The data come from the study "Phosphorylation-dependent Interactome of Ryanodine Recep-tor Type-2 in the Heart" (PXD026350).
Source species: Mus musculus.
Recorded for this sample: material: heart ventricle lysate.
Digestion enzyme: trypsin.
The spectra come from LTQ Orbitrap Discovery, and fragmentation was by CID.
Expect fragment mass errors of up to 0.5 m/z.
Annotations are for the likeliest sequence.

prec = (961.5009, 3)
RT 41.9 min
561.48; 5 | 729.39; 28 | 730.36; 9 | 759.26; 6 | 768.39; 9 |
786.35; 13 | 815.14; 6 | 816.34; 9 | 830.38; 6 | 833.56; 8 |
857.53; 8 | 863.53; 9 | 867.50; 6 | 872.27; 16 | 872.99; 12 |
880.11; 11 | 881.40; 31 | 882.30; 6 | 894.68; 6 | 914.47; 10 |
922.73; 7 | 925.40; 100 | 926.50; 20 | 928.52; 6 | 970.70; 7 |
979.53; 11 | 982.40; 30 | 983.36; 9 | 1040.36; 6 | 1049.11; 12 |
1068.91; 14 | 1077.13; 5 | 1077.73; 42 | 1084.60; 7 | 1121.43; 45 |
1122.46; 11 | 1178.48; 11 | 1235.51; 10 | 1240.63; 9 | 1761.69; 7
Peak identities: y6 (729.39); y8 (925.40); y10 (1121.43); y10^2 (561.48); y11 (1235.51); y16^2 (928.52); y19^2 (1049.11); b7 (786.35); b8 (857.53); b9 (914.47); b16 (1761.69); b16^2 (881.40); b18^2 (979.53); b20^2 (1077.73); b23^2 (1240.63); b7-H2O (768.39); b16-H2O^2 (872.27); b18-H2O^2 (970.70); b20-H2O^2 or b20-NH3^2 (1068.91); y6 13C (730.36); y8 13C (926.50); y10 13C (1122.46)
Ranked matches:
- LIPHNPNAGLSD[+57.0215]LM[+15.9949]TNPVPVPEVQEK (confidence 0.35)
Neutral mass: 2881.481 Da